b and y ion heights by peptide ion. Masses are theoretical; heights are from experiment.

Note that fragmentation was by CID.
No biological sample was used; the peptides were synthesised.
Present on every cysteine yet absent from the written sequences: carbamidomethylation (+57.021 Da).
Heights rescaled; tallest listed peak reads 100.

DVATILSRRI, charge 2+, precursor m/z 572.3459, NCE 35
1012.59 : 1 (b9)
929.59 : 1 (y8)
858.55 : 1 (y7)
856.49 : 4 (b8)
757.50 : 1 (y6)
700.39 : 1 (b7)
644.42 : 1 (y5)
613.36 : 1 (b6)
531.34 : 2 (y4)
514.83 : 100 (y9^2+)
506.80 : 23 (b9^2+)
500.27 : 2 (b5)
465.30 : 7 (y8^2+)
444.30 : 1 (y3)
429.78 : 1 (y7^2+)
387.19 : 5 (b4)
379.26 : 1 (y6^2+)
322.71 : 1 (y5^2+)
288.20 : 3 (y2)
286.14 : 3 (b3)
215.10 : 6 (b2)

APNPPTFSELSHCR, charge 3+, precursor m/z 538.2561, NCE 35
1330.62 : 1 (y11)
1233.57 : 1 (y10)
1141.55 : 1 (b11)
1136.52 : 1 (y9)
1054.52 : 1 (b10)
1035.47 : 1 (y8)
941.44 : 2 (b9)
888.40 : 1 (y7)
812.39 : 1 (b8)
801.37 : 1 (y6)
771.36 : 3 (y13^2+)
725.36 : 2 (b7)
722.84 : 53 (y12^2+)
719.82 : 2 (b13^2+)
672.32 : 2 (y5)
665.81 : 100 (y11^2+)
639.81 : 1 (b12^2+)
617.29 : 18 (y10^2+)
578.29 : 1 (b6)
568.76 : 2 (y9^2+)
559.24 : 5 (y4)
518.24 : 11 (y8^2+)
477.25 : 3 (b5)
472.21 : 4 (y3)
444.70 : 13 (y7^2+)
401.19 : 3 (y6^2+)
380.19 : 1 (b4)
336.67 : 2 (y5^2+)
335.15 : 2 (y2)
283.14 : 2 (b3)
280.12 : 1 (y4^2+)
236.61 : 1 (y3^2+)
175.12 : 1 (y1)
169.10 : 2 (b2)
168.08 : 1 (y2^2+)

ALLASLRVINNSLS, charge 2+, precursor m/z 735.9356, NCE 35
1286.74 : 1 (y12)
1252.74 : 15 (b12)
1173.66 : 2 (y11)
1165.71 : 16 (b11)
1102.62 : 4 (y10)
1051.66 : 24 (b10)
1015.59 : 2 (y9)
937.62 : 95 (b9)
902.51 : 7 (y8)
824.54 : 19 (b8)
746.40 : 3 (y7)
725.47 : 5 (b7)
700.42 : 1 (y13^2+)
683.41 : 72 (b13^2+)
647.34 : 11 (y6)
643.88 : 4 (y12^2+)
626.87 : 100 (b12^2+)
587.33 : 1 (y11^2+)
583.36 : 18 (b11^2+)
569.37 : 5 (b6)
534.25 : 27 (y5)
526.33 : 4 (b10^2+)
508.30 : 1 (y9^2+)
469.31 : 1 (b9^2+)
456.28 : 1 (b5)
420.21 : 5 (y4)
369.25 : 2 (b4)
363.24 : 1 (b7^2+)
306.17 : 3 (y3)
298.21 : 7 (b3)
219.13 : 1 (y2)

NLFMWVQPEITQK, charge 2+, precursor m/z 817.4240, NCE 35
1487.74 : 3 (b12)
1406.71 : 9 (y11)
1359.68 : 4 (b11)
1259.65 : 50 (y10)
1258.63 : 34 (b10)
1145.54 : 3 (b9)
1128.60 : 53 (y9)
1016.50 : 1 (b8)
942.53 : 61 (y8)
919.45 : 40 (b7)
843.46 : 54 (y7)
791.39 : 57 (b6)
760.40 : 1 (y12^2+)
715.40 : 100 (y6)
703.86 : 22 (y11^2+)
692.32 : 29 (b5)
630.33 : 2 (y10^2+)
618.35 : 2 (y5)
564.81 : 3 (y9^2+)
506.24 : 12 (b4)
489.30 : 6 (y4)
422.23 : 1 (y7^2+)
376.22 : 29 (y3)
375.20 : 27 (b3)
358.20 : 2 (y6^2+)
275.17 : 1 (y2)
228.13 : 1 (b2)

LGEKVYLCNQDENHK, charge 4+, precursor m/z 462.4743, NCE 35
1077.54 : 1 (b9)
1044.42 : 1 (y8)
963.50 : 1 (b8)
884.39 : 1 (y7)
867.40 : 1 (y14^2+)
803.47 : 1 (b7)
774.37 : 1 (y12^2+)
770.34 : 1 (y6)
725.34 : 1 (b12^2+)
710.32 : 4 (y11^2+)
690.38 : 3 (b6)
660.82 : 7 (b11^2+)
660.79 : 7 (y10^2+)
642.28 : 2 (y5)
603.30 : 1 (b10^2+)
579.25 : 63 (y9^2+)
578.60 : 100 (y14^3+)
567.59 : 2 (b14^3+)
559.59 : 14 (y13^3+)
539.27 : 1 (b9^2+)
527.32 : 3 (b5)
527.26 : 3 (y4)
522.71 : 7 (y8^2+)
516.58 : 2 (y12^3+)
482.25 : 1 (b8^2+)
473.88 : 2 (y11^3+)
442.70 : 3 (y7^2+)
440.86 : 3 (y10^3+)
428.25 : 1 (b4)
402.24 : 2 (b7^2+)
398.21 : 2 (y3)
386.50 : 2 (y9^3+)
385.68 : 1 (y6^2+)
348.81 : 2 (y8^3+)
345.69 : 1 (b6^2+)
321.65 : 1 (y5^2+)
300.16 : 1 (b3)
284.17 : 1 (y2)
264.16 : 2 (b5^2+)
264.13 : 2 (y4^2+)
257.45 : 1 (y6^3+)
199.61 : 1 (y3^2+)
171.11 : 2 (b2)
147.11 : 1 (y1)

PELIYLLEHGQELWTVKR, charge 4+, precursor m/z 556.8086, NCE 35
1495.80 : 1 (y12)
1422.73 : 1 (b12)
1382.72 : 1 (y11)
1253.67 : 1 (y10)
1165.63 : 1 (b10)
1116.62 : 1 (y9)
1108.60 : 1 (b9)
1059.59 : 1 (y8)
1025.55 : 1 (b17^2+)
999.56 : 1 (y16^2+)
971.54 : 4 (b8)
961.51 : 1 (b16^2+)
943.02 : 4 (y15^2+)
931.54 : 3 (y7)
911.97 : 1 (b15^2+)
886.48 : 56 (y14^2+)
861.45 : 1 (b14^2+)
842.50 : 5 (b7)
804.95 : 25 (y13^2+)
802.49 : 4 (y6)
768.41 : 11 (b13^2+)
748.40 : 33 (y12^2+)
729.42 : 15 (b6)
711.87 : 43 (b12^2+)
709.72 : 23 (y17^3+)
691.86 : 25 (y11^2+)
689.41 : 23 (y5)
684.04 : 3 (b17^3+)
666.71 : 100 (y16^3+)
647.35 : 6 (b11^2+)
629.02 : 38 (y15^3+)
627.34 : 24 (y10^2+)
616.33 : 9 (b5)
591.32 : 39 (y14^3+)
583.32 : 2 (b10^2+)
558.81 : 1 (y9^2+)
536.97 : 16 (y13^3+)
530.30 : 5 (y8^2+)
503.33 : 34 (y4)
499.27 : 11 (y12^3+)
466.27 : 3 (y7^2+)
461.58 : 3 (y11^3+)
453.27 : 7 (b4)
418.56 : 17 (y10^3+)
402.28 : 13 (y3)
401.75 : 8 (y6^2+)
345.21 : 8 (y5^2+)
340.19 : 14 (b3)
311.18 : 1 (y7^3+)
303.21 : 3 (y2)
268.17 : 4 (y6^3+)
252.17 : 3 (y4^2+)
230.47 : 1 (y5^3+)
227.10 : 23 (b2)
175.12 : 3 (y1)
168.45 : 1 (y4^3+)

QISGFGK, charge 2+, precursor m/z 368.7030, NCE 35
608.34 : 1 (y6)
590.29 : 1 (b6)
533.27 : 1 (b5)
495.26 : 100 (y5)
408.22 : 52 (y4)
386.20 : 1 (b4)
351.20 : 52 (y3)
329.18 : 1 (b3)
248.13 : 13 (y5^2+)
242.15 : 12 (b2)
204.13 : 77 (y2)
147.11 : 2 (y1)

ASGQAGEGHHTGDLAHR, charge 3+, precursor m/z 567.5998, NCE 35
1100.53 : 1 (y10)
1043.51 : 1 (y9)
932.40 : 1 (b10)
906.45 : 2 (y8)
815.38 : 5 (y16^2+)
795.34 : 2 (b9)
771.86 : 65 (y15^2+)
769.40 : 8 (y7)
763.84 : 13 (b16^2+)
743.35 : 8 (y14^2+)
695.31 : 3 (b15^2+)
679.32 : 100 (y13^2+)
668.35 : 7 (y6)
659.79 : 4 (b14^2+)
658.28 : 1 (b8)
643.80 : 73 (y12^2+)
615.29 : 19 (y11^2+)
611.33 : 1 (y5)
603.25 : 11 (b13^2+)
601.26 : 3 (b7)
550.77 : 30 (y10^2+)
545.74 : 7 (b12^2+)
522.26 : 8 (y9^2+)
517.23 : 8 (b11^2+)
496.30 : 17 (y4)
472.22 : 6 (b6)
466.70 : 5 (b10^2+)
453.73 : 10 (y8^2+)
415.19 : 7 (b5)
398.17 : 7 (b9^2+)
385.20 : 3 (y7^2+)
383.21 : 5 (y3)
344.16 : 8 (b4)
312.18 : 2 (y2)
248.65 : 1 (y4^2+)
216.10 : 1 (b3)
175.12 : 3 (y1)